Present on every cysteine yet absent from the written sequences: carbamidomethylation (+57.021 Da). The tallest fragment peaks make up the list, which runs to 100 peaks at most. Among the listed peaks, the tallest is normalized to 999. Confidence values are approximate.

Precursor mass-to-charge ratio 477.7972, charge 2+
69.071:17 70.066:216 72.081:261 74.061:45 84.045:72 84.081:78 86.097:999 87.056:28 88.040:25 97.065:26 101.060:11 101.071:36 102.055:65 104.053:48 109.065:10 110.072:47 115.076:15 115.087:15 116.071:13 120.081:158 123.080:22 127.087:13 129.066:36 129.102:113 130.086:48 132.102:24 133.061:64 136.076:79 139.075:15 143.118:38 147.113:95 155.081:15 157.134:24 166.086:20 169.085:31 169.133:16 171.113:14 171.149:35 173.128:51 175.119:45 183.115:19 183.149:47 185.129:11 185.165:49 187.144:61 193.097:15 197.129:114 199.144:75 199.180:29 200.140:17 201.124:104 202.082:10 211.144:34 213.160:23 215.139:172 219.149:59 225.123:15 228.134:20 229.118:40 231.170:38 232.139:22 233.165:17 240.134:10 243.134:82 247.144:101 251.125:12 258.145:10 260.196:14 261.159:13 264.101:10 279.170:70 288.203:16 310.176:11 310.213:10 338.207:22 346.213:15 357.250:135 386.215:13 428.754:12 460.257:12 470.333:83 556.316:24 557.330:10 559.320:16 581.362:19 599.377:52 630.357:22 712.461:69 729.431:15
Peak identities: y1 (147.113), y2 (260.196), y3 (357.250), y4 (470.333), y5 (599.377), y6 (712.461), b2 (243.134), y1-H2O (129.102), y1-NH3 (130.086), y5-H2O (581.362), b2-H2O (225.123), b3-H2O (338.207), a1 (102.055), a2 (215.139), internal LP-CO (183.149), internal LP (211.144), immonium P (70.066), immonium E-H2O (84.045), immonium K-NH3 (84.081), immonium L/I (86.097)
Suggested sequence: EILELPIK
Conf.: secure
Modifications: none
Elemental formula: C45H79N9O13
Calculated mass: 953.5797 Da
Precursor mass error: +0.1 ppm
Precursor neutral mass: 953.580 Da
Residues the ladder does not order: E1-I2

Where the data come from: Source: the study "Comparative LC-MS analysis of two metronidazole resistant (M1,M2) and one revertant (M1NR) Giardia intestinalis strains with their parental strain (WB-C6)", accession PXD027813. Species sampled: Giardia lamblia ATCC 50803. Trophozoites grown to 80% confluence in TYI-S-33, PBS-washed pellets lysed in octyl glucopyranoside/6 M urea, reduced, alkylated, on-filter trypsin digest; label-free 150 min C18 reversed-phase gradient on Q Exactive Plus Orbitrap. Experimental condition: material: trophozoite cells; medium: TYI-S-33; strain: WB-C6; genotype: parental, metronidazole sensitive. The sample was digested using trypsin. Run on Q Exactive Plus, fragmented with HCD.